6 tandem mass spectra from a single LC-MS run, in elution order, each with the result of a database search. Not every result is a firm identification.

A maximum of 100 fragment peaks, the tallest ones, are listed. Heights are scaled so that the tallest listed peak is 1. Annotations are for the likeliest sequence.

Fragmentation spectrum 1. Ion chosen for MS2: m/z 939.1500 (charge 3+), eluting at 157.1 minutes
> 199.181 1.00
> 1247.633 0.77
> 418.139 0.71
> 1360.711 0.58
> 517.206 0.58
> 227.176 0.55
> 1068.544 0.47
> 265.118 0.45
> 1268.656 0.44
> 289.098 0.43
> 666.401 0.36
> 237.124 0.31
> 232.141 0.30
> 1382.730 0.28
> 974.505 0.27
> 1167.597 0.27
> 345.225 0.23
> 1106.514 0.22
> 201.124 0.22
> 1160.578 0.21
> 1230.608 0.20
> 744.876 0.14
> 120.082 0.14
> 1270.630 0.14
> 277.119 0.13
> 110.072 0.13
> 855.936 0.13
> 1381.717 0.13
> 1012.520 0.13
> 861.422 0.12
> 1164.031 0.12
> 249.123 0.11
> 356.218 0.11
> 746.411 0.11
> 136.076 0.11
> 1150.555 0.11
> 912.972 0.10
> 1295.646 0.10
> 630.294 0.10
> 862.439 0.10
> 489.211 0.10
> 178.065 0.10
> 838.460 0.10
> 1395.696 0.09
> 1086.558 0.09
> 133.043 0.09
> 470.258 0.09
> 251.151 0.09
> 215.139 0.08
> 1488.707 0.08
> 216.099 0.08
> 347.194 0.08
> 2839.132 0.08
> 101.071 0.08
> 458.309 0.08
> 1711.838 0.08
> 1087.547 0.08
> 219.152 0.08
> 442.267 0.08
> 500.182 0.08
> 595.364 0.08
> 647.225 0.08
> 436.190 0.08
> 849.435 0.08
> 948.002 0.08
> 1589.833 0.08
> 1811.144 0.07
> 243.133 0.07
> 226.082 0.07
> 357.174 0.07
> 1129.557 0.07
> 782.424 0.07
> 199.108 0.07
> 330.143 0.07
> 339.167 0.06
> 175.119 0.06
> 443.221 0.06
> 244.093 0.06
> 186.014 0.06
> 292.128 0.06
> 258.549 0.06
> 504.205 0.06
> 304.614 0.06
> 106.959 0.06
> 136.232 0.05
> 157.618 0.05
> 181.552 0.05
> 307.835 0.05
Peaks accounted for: y1 at 175.12, y2 at 232.14, y3 at 345.23, y4 at 458.31, y5 at 595.36, y6 at 666.40, y8 at 838.46, y10 at 1068.54, y11 at 1167.60, y12 at 1268.66, y13 at 1381.72, y16²⁺ at 855.94, y18²⁺ at 948.00, y19²⁺ at 1012.52, y21²⁺ at 1129.56, b2 at 227.18, b3 at 356.22, b4 at 470.26, y14-H2O²⁺ at 746.41, b10-H2O at 1086.56, b10-NH3 at 1087.55, a2 at 199.18, a4 at 442.27, int(GDA) at 244.09, int(NSQ) at 330.14, int(LEN-H2O) at 339.17, int(LEN) at 357.17, int(INSQ) at 443.22, immonium Q at 101.07, immonium H at 110.07, immonium F at 120.08, y13 iso1 at 1382.73
Interpretation: LLENSSFEAINSQLTVETGDAHIIGR selected as M+1
Probability correct: 85%

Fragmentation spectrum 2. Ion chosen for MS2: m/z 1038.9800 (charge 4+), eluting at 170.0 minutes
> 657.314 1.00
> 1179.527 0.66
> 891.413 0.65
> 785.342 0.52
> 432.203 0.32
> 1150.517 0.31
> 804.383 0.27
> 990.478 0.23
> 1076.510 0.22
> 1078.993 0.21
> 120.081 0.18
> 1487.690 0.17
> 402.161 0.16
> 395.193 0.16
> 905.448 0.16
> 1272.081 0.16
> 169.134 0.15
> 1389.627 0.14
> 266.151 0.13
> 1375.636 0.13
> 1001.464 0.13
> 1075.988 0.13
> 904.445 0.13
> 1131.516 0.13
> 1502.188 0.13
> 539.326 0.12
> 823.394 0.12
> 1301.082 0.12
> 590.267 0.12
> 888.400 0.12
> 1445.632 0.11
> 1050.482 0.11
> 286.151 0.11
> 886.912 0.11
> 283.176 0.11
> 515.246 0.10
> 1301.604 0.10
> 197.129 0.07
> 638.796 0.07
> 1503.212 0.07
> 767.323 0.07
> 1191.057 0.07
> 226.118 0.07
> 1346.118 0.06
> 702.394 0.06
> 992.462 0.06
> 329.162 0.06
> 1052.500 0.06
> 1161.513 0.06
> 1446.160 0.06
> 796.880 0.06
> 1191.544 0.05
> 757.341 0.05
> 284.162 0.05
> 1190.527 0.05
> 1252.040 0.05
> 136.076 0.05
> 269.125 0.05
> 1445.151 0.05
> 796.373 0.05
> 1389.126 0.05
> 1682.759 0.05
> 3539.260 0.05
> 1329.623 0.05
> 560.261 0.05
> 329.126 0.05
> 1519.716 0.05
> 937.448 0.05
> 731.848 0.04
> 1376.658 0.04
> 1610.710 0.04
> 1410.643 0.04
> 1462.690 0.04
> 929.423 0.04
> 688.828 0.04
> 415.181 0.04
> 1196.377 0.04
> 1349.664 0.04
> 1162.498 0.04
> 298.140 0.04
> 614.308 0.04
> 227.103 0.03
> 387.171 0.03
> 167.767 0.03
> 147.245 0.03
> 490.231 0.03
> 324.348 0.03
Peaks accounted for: y3 at 432.20, y4 at 560.26, y5 at 657.31, y5²⁺ at 329.16, y6 at 804.38, y7 at 891.41, y8 at 990.48, y9 at 1150.52, y13 at 1519.72, y14 at 1682.76, y18²⁺ at 1075.99, y20²⁺ at 1191.06, y23²⁺ at 1389.63, y25²⁺ at 1487.69, b2 at 286.15, b7 at 785.34, b9²⁺ at 490.23, b10 at 1050.48, b11 at 1179.53, b11²⁺ at 590.27, b12²⁺ at 638.80, b13 at 1375.64, b14 at 1462.69, b14²⁺ at 731.85, b16²⁺ at 886.91, b17²⁺ at 937.45, b24²⁺ at 1346.12, b26²⁺ at 1445.63, b27²⁺ at 1502.19, y3-NH3 at 415.18, y19-H2O²⁺ at 1131.52, b2-NH3 at 269.13, b7-H2O at 767.32, b11-H2O at 1161.51, b11-NH3 at 1162.50, b15-H2O²⁺ at 796.37, int(PV-CO) at 169.13, int(PV) at 197.13, int(PQ) at 226.12, int(EP) at 227.10, int(PPA) at 266.15, int(PVS) at 284.16, int(PAE) at 298.14, int(EPPA) at 395.19, immonium F at 120.08, immonium Y at 136.08, b15-H2O²⁺ iso1 at 796.88
Interpretation: ERPGSEEPPAEPVSFYTQ[Deamidated]PFSHYGQALC[Carbamidomethyl]VSFPQPC[Carbamidomethyl]R
Probability correct: 50%
Other candidates: ERPGSEEPPAEPVSFYTQPFSHYGQ[Deamidated]ALC[Carbamidomethyl]VSFPQPC[Carbamidomethyl]R, 40%; ERPGSEEPPAEPVSFYTQPFSHYGQALC[Carbamidomethyl]VSFPQPC[Carbamidomethyl]R selected as M+1, 10%

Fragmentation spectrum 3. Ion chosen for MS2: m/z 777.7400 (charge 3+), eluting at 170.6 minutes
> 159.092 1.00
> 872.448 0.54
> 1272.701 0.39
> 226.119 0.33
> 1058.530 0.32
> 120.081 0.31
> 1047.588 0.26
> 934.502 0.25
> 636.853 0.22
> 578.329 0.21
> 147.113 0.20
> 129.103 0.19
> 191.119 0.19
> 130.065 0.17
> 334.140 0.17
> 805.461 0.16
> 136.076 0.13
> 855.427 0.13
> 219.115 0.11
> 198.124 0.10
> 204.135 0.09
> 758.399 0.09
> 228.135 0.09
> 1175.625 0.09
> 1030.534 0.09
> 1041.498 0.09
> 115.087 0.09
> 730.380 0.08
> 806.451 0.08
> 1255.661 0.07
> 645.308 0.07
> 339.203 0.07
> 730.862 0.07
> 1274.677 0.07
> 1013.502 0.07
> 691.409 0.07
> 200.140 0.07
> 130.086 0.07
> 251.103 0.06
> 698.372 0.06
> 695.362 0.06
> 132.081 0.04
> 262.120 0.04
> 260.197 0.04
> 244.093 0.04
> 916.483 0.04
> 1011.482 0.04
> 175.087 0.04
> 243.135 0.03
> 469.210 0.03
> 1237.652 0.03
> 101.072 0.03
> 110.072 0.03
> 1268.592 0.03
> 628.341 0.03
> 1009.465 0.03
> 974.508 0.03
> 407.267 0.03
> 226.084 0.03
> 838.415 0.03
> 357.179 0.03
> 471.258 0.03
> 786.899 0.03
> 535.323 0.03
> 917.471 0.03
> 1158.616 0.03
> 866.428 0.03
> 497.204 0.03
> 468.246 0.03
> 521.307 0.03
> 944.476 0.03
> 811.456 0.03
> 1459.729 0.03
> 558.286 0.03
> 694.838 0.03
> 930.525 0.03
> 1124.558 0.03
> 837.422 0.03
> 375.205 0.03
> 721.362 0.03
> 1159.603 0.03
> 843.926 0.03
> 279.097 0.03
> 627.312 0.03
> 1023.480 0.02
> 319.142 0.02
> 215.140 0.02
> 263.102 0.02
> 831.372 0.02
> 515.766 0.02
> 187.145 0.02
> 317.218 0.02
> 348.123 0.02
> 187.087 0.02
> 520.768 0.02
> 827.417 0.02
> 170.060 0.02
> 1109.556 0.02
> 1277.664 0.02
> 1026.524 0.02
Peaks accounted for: y1 at 147.11, y2 at 260.20, y3 at 407.27, y3²⁺ at 204.14, y4 at 521.31, y5 at 578.33, y6 at 691.41, y7 at 805.46, y8 at 934.50, y9 at 1047.59, y10 at 1175.63, y11 at 1272.70, y11²⁺ at 636.85, y13²⁺ at 786.90, b4 at 471.26, b5 at 558.29, b6 at 645.31, b7 at 758.40, b8 at 872.45, b9 at 1058.53, y1-H2O at 129.10, y1-NH3 at 130.09, y8-H2O at 916.48, y8-NH3 at 917.47, y10-NH3 at 1158.62, y11-NH3 at 1255.66, y11-NH3²⁺ at 628.34, b6-H2O at 627.31, b8-NH3 at 855.43, b9-NH3 at 1041.50, b9-H2O²⁺ at 520.77, a9 at 1030.53, int(PQ-CO) at 198.12, int(LN-CO) at 200.14, int(LE-CO) at 215.14, int(NE-H2O) at 226.08, int(PQ) at 226.12, int(LN) at 228.14, int(LE) at 243.14, int(NE) at 244.09, int(NF) at 262.12, int(GNF) at 319.14, int(PQL) at 339.20, int(LEN) at 357.18, int(NFI) at 375.21, int(PQLE) at 468.25, immonium Q at 101.07, immonium F at 120.08, immonium W at 159.09
Interpretation: KVNESSLNWPQLENIGNFIK selected as M+1
Probability correct: 90%

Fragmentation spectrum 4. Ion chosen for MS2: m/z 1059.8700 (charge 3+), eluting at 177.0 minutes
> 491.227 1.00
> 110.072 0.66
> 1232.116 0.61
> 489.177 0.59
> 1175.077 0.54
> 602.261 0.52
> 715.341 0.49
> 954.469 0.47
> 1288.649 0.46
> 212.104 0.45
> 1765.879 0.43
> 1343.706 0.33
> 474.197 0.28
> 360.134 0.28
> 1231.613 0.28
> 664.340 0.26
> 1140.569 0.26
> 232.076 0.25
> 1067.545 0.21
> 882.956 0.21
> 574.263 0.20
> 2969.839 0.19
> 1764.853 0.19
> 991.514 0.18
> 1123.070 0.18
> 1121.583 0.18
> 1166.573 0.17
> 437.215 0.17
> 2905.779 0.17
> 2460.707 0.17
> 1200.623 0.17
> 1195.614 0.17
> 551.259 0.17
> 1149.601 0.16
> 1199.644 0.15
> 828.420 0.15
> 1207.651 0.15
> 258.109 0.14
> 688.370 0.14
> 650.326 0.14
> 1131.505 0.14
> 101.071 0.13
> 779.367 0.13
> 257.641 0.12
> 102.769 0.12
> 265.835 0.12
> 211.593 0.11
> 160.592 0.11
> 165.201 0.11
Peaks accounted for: y6 at 688.37, y8 at 954.47, y9 at 1067.55, y10 at 1195.61, y16²⁺ at 882.96, y21²⁺ at 1175.08, y22²⁺ at 1231.61, b2 at 232.08, b3 at 360.13, b4 at 489.18, b5 at 602.26, b6 at 715.34, b7 at 828.42, b23²⁺ at 1288.65, y21-NH3²⁺ at 1166.57, a5 at 574.26, int(QE) at 258.11, immonium Q at 101.07, immonium H at 110.07, y22²⁺ iso1 at 1232.12
Interpretation: C[Carbamidomethyl]AQELLLANNWVGAQEALQLHESLQGQR selected as M+1
Probability correct: 60%
Other candidates: C[Carbamidomethyl]AQELLLANNWVGAQ[Deamidated]EALQLHESLQGQR, 20%

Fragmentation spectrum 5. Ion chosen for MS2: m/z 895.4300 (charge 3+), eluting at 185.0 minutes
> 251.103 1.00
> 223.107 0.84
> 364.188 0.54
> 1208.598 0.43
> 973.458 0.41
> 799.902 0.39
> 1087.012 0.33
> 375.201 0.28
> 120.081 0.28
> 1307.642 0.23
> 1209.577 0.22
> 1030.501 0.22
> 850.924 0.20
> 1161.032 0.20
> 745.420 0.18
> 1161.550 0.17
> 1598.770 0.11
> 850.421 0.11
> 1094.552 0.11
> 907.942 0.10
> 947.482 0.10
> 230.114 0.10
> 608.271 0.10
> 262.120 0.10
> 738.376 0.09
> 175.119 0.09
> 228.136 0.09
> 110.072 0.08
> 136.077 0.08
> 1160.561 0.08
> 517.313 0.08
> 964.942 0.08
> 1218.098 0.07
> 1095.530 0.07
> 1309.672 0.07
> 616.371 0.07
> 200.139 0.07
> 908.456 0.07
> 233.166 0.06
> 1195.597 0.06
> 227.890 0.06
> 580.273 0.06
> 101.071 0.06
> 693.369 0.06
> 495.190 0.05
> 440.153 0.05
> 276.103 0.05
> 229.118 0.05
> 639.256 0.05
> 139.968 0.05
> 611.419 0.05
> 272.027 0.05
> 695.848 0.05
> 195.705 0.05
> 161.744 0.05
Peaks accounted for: y1 at 175.12, y5 at 517.31, y6 at 616.37, y7 at 745.42, y9 at 947.48, y10 at 1094.55, y11 at 1208.60, y12 at 1307.64, y15 at 1598.77, y15²⁺ at 799.90, y16²⁺ at 850.42, y17²⁺ at 907.94, y18²⁺ at 973.46, y20²⁺ at 1087.01, y21²⁺ at 1160.56, b2 at 251.10, b3 at 364.19, b6 at 738.38, y18-NH3²⁺ at 964.94, b5-NH3 at 608.27, b21-H2O²⁺ at 1161.03, a2 at 223.11, int(NI-CO) at 200.14, int(NI) at 228.14, int(EV) at 229.12, int(TAG) at 230.11, int(FN) at 262.12, int(LFN) at 375.20, immonium H at 110.07, immonium F at 120.08, immonium Y at 136.08, y16²⁺ iso1 at 850.92
Interpretation: SYLFNIMDTPGHVNFSDEVTAGLR selected as M+1
Probability correct: 75%
Other candidates: SYLFN[Deamidated]IMDTPGHVNFSDEVTAGLR, 15%

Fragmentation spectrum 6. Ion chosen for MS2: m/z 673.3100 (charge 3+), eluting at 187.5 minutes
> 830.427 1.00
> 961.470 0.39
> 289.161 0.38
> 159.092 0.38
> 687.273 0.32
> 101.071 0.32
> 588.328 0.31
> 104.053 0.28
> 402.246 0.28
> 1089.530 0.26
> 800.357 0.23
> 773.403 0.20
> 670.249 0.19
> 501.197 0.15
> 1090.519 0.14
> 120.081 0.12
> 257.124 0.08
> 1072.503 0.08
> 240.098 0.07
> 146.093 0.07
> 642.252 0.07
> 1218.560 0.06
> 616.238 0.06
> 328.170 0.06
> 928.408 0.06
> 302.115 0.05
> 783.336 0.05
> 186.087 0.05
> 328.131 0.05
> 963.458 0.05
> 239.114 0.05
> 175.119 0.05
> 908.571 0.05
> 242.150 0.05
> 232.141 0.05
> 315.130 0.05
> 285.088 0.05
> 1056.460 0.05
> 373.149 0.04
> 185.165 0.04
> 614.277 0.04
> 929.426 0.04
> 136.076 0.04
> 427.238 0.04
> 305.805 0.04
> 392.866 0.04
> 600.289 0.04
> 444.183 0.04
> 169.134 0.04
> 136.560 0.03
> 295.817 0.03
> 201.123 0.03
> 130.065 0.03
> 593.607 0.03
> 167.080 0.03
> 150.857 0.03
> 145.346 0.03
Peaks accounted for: y1 at 175.12, y2 at 232.14, y3 at 289.16, y4 at 402.25, y5 at 588.33, y7 at 773.40, y8 at 830.43, y9 at 961.47, y10 at 1090.52, y11 at 1218.56, b2 at 302.12, b3 at 373.15, b5 at 616.24, b6 at 687.27, b7 at 800.36, b8 at 928.41, b6-NH3 at 670.25, b7-NH3 at 783.34, int(NA) at 186.09, int(IQ) at 242.15, int(AEN) at 315.13, immonium Q at 101.07, immonium M at 104.05, immonium W at 159.09
Interpretation: WDAENAIQQ[Deamidated]MGGQWLGGR
Probability correct: 50%
Other candidates: WDAENAIQ[Deamidated]QMGGQWLGGR, 40%; WDAENAIQQMGGQWLGGR selected as M+1, 5%

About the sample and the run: Sample from Homo sapiens. The sample: material: cell line. Proteolytic enzyme: trypsin. Fragmentation = HCD.